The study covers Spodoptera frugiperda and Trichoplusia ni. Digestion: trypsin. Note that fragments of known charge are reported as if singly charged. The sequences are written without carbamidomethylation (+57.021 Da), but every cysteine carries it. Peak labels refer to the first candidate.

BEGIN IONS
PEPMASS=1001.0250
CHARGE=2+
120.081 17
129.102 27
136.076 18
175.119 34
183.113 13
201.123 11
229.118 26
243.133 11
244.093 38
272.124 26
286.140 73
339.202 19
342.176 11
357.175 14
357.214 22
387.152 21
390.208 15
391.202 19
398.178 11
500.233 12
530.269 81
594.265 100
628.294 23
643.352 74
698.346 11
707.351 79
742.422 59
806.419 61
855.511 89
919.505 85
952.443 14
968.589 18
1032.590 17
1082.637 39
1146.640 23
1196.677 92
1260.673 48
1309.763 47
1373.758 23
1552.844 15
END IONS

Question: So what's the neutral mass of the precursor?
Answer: The m/z less the proton mass (1.00728), all multiplied by 2, is 2000.035 Da.

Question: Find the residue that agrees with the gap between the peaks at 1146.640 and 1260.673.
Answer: They sit 114.033 apart, and that matches asparagine (N) (residue mass 114.043).

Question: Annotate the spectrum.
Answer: 175.119 = y1, 201.123 = a2, 229.118 = b2, 244.093 = internal-DQ, 272.124 = internal-DGV, 286.140 = b3, 342.176 = internal-LNN, 357.175 = internal-DQL, 387.152 = internal-DGVD, 390.208 = y3, 500.233 = b5, 530.269 = y5-CH4SO, 594.265 = y5, 628.294 = b6, 643.352 = y6-CH4SO, 707.351 = y6, 742.422 = y7-CH4SO, 806.419 = y7, 855.511 = y8-CH4SO, 919.505 = y8, 952.443 = b9-NH3, 968.589 = y9-CH4SO, 1032.590 = y9, 1082.637 = y10-CH4SO, 1146.640 = y10, 1196.677 = y11-CH4SO, 1260.673 = y11, 1309.763 = y12-CH4SO, 1373.758 = y12, 1552.844 = y14-CH4SO

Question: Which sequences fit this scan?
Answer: IDGVDQLNNILVIGM[+15.9949]TNR [firm, 99%]

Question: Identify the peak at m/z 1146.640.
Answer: For m/z 1146.640, the assignment is y10: the last 10 residues (NILVIGMTNR), charge 1+.